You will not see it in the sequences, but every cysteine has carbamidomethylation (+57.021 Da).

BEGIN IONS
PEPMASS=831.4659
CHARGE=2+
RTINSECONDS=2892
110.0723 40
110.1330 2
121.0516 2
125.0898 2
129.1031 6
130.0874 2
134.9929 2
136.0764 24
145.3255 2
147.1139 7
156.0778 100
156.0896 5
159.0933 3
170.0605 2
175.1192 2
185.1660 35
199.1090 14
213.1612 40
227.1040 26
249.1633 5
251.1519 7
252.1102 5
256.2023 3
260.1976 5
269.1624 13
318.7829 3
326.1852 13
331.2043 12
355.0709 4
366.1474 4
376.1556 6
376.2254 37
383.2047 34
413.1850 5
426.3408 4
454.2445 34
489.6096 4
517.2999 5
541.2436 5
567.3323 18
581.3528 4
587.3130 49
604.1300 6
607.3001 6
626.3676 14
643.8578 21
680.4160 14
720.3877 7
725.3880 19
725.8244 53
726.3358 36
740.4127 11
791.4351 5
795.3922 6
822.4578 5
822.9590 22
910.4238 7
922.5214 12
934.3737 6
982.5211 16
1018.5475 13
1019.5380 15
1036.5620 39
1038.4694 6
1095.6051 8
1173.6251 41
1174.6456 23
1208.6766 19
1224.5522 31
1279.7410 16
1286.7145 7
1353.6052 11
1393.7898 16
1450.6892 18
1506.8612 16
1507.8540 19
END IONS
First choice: VLYLHNNQLLAGGLH (very high)
Modified residues: none | Elemental formula: C76H120N22O20 | Calculated mass: 1660.9049 Da | Mass error: +7.4 ppm | Share of listed intensity explained: 68% | Bond coverage: 12 of 14 | Protein: Interleukin-36 receptor antagonist protein (IL36RN, Q9UBH0) | Location: 18-32 | Neutral mass: 1660.917 Da | Order not shown by the fragments: V1-L2, N7-Q8
Fragment annotation: 110.0723 = immonium H | 136.0764 = immonium Y | 156.0778 = y1 | 185.1660 = a2 | 213.1612 = b2 | 251.1519 = y2-H2O | 252.1102 = int HN | 269.1624 = y2 | 326.1852 = y3 | 376.2254 = b3 | 383.2047 = y4 | 454.2445 = y5 | 567.3323 = y6 | 587.3130 = y11++ | 626.3676 = b5 | 643.8578 = y12++ | 680.4160 = y7 | 725.3880 = y13++ | 740.4127 = b6 | 791.4351 = y8-NH3 | 822.4578 = prec-H2O++ | 822.9590 = prec-NH3++ | 922.5214 = y9 | 982.5211 = b8 | 1019.5380 = y10-NH3 | 1036.5620 = y10 | 1095.6051 = b9 | 1173.6251 = y11 | 1208.6766 = b10 | 1279.7410 = b11 | 1286.7145 = y12 | 1393.7898 = b13 | 1506.8612 = b14 | 1507.8540 = b14 iso1

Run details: Biological source: Homo sapiens. Frag. method: HCD.